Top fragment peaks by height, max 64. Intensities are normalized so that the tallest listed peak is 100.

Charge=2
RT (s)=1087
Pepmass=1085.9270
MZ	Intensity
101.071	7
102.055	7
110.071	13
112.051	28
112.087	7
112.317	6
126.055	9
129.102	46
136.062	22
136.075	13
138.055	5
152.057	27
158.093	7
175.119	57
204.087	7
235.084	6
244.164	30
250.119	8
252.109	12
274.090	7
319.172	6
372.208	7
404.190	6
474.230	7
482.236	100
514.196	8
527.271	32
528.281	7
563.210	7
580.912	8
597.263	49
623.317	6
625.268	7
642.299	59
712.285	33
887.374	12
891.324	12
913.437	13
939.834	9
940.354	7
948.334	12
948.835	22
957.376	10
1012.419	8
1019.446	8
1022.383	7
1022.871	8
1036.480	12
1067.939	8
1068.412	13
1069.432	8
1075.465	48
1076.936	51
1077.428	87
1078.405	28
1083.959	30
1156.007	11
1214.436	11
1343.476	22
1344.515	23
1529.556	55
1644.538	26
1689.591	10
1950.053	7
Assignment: KFNHDGEEEEEDDDYGSR, probability 99%
Mods: none
Formula: C88H123N25O40
Calculated mass: 2169.8359 Da
Matched intensity: 59%
Bonds covered: 12 of 17
Organism: Homo sapiens
Observed mass: 2169.839 Da
Stretches of unproven order: K1-F2, G6-E7, G16-S17
Ion assignments:
y4	482.236
precursor-NH3^2	1077.428
b5	642.299
y1	175.119
y13	1529.556
precursor-H2O^2	1076.936
y5	597.263
y6	712.285
b4	527.271
b11	1344.515
y11	1343.476
y16^2 isotope	948.835
imm(Y)	136.075
imm(H)	110.071
y15^2	891.324
int(NH)	252.109
y16^2	948.334
y10	1214.436
b14	1689.591
y16-NH3^2	939.834
b9-NH3	1069.432
b3-H2O	372.208
imm(R-NH3)	112.087
imm(E)	102.055
y1-NH3	158.093
b5-NH3	625.268
y3	319.172

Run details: Organism(s): Homo sapiens. Conditions of this sample: run type: fraction series; strain: HCCLM3; material: cells; health: hepatocellular carcinoma; method: Q Exactive, data-dependent LC-MS/MS. Ions fragmented via HCD.